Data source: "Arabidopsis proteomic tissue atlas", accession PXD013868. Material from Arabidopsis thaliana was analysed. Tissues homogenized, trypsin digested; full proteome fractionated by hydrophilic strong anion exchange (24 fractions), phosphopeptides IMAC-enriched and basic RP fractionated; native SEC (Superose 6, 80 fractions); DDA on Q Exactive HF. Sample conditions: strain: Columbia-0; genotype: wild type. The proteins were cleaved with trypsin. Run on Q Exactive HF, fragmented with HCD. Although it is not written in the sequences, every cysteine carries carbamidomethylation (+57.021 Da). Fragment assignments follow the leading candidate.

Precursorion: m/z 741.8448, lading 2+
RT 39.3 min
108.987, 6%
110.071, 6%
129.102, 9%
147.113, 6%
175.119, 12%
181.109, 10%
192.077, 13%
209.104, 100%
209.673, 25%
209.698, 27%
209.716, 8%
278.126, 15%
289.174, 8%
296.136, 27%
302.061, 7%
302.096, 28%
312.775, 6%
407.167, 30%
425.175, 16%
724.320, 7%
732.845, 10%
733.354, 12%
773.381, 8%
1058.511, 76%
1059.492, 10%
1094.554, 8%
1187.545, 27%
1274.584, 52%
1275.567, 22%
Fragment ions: 175.119: y1, 1058.511: y10, 1187.545: y11, 1274.584: y12, 209.104: b2, 296.136: b3, 425.175: b4, 278.126: b3-18, 407.167: b4-18, 181.109: a2, 732.845: prec-18^2, 110.071: imm H
Matches:
  AHSEPASLEEAADR - 0.90
Elemental formula: C60H95N19O25
Mass error: +0.3 ppm
Intensity explained: 65%
Bonds covered: 4 of 13
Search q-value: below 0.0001
From protein: Protein KINESIN LIGHT CHAIN-RELATED 1 (KLCR1, O81629)
Position in protein: 257-270
Measured neutral mass: 1481.675 Da
Residues whose order the peaks leave open: A1-H2, P5-D13